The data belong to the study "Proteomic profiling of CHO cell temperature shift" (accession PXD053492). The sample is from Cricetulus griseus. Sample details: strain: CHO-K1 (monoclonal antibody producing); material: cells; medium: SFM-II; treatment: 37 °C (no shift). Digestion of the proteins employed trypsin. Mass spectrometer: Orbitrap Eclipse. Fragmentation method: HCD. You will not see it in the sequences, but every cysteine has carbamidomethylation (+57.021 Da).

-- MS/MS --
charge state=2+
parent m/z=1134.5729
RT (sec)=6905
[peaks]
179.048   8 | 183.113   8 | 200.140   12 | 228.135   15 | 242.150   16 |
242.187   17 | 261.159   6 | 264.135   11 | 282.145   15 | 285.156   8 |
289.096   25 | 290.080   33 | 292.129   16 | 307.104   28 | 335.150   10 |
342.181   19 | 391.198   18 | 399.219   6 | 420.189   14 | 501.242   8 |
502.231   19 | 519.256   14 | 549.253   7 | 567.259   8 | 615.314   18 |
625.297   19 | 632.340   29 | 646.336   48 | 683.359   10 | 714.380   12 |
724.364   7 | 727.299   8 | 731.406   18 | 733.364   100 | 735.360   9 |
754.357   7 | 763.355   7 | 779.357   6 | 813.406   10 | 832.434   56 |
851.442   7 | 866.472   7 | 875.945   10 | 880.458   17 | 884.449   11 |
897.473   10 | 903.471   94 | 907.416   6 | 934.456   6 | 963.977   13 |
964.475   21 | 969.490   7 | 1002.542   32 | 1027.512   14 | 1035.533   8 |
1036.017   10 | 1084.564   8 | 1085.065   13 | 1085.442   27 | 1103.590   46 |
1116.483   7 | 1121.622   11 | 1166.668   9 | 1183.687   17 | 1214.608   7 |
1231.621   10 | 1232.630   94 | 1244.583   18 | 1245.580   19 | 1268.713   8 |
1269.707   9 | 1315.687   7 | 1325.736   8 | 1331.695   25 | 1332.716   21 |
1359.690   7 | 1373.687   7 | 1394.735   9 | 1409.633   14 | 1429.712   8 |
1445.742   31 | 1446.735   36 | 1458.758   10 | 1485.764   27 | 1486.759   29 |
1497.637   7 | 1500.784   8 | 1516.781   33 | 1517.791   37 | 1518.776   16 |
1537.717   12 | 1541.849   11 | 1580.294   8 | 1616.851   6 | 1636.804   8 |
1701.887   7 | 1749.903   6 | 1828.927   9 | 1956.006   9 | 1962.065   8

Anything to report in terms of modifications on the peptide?
Modifications to report: none.

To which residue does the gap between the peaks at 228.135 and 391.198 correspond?
Subtraction gives 163.063, which matches the residue mass of tyrosine (Y) (163.063).

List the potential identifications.
QVYQIVKPLNPNFCFLQC (0.98)

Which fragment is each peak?
y(1) at 179.048; a(2) at 200.140; b(2) at 228.135; y(2)-H2O at 289.096; y(2)-NH3 at 290.080; y(2) at 307.104; b(3) at 391.198; y(3) at 420.189; b(4)-H2O at 501.242; b(4)-NH3 at 502.231; b(4) at 519.256; y(4)-H2O at 549.253; y(4) at 567.259; b(5)-NH3 at 615.314; b(5) at 632.340; b(6)-NH3 at 714.380; y(5) at 727.299; b(6) at 731.406; internal PNFCFL at 779.357; b(14)^2 at 851.442; y(8) at 1085.442; b(10)-NH3 at 1166.668; b(10) at 1183.687; y(11) at 1409.633; y(12) at 1537.717; b(13) at 1541.849; y(13) at 1636.804; b(14) at 1701.887; y(14) at 1749.903; b(16) at 1962.065